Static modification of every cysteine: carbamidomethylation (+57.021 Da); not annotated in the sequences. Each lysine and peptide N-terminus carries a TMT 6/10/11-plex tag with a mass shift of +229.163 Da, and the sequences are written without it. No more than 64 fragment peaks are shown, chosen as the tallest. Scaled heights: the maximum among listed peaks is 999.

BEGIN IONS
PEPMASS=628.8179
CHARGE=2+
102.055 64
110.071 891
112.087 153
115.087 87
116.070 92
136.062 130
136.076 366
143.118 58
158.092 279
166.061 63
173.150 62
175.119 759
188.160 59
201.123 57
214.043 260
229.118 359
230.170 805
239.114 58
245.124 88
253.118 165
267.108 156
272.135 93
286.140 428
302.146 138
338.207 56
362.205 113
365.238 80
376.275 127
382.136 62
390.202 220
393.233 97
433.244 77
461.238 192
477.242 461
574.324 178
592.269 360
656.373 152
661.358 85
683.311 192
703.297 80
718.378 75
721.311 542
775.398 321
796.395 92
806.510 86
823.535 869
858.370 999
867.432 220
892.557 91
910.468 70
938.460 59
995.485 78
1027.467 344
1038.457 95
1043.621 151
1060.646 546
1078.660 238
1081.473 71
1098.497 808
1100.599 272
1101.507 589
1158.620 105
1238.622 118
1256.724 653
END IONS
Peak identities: imm(R-NH3) = 112.087; imm(Y) = 136.076; y1-NH3 = 158.092; y1 = 175.119; tag ion = 230.170; y2-NH3 = 245.124; y3-NH3 = 302.146; a1 = 362.205; b1 = 390.202; a2 = 433.244; b2 = 461.238; b3 = 574.324; b4 = 661.358; y7 = 683.311; b5 = 718.378; b6 = 775.398; y8 = 796.395; y9 = 867.432; a7 = 910.468; b7 = 938.460; b8 = 995.485
Sequences that fit: {"CAISGGYGSR": "99%"}
Modifications: only the fixed ones | Monoisotopic mass: 1255.6182 Da | Error: +2.4 ppm | Intensity explained: 29% | Neutral mass: 1255.621 Da | Order taken from the database: none

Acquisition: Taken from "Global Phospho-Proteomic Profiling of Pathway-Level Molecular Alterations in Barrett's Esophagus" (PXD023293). The sample derives from Homo sapiens. Sample details: material: esophageal biopsy; multiplexed: Barrett's esophagus, paired adjacent normal and non-Barrett's control biopsies. Digestion was done with trypsin. MS instrument: Q Exactive HF-X. Where isotope peaks gave a fragment's charge, it was converted to its singly charged m/z.